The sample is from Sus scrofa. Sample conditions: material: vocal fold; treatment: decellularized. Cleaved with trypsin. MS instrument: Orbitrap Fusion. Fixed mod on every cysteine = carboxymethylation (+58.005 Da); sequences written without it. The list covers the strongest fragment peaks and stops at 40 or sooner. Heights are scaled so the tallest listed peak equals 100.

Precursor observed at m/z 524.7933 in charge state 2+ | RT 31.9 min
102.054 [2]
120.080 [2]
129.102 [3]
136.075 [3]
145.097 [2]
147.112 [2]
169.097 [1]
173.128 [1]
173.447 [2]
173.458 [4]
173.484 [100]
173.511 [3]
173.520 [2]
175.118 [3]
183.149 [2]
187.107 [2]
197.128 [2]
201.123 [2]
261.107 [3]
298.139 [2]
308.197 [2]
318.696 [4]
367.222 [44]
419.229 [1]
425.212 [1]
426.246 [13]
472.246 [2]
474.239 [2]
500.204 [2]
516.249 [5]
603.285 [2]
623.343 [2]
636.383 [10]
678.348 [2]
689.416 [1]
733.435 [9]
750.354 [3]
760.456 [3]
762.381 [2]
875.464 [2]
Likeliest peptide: VSEPPLPPGR
Probability: 99%
PTMs: none; Monoisotopic mass: 1047.5713 Da; Error: +0.7 ppm; Share of listed intensity explained: 37%; Order not shown by the fragments: V1-S2, P5-L6, P7-G9
Identified fragments:
102.054	immonium E
169.097	b_2-18
175.118	y_1
187.107	b_2
298.139	b_3-18
308.197	int PPL
318.696	y_6^2
367.222	y_7^2
426.246	y_4
623.343	b_6
636.383	y_6
733.435	y_7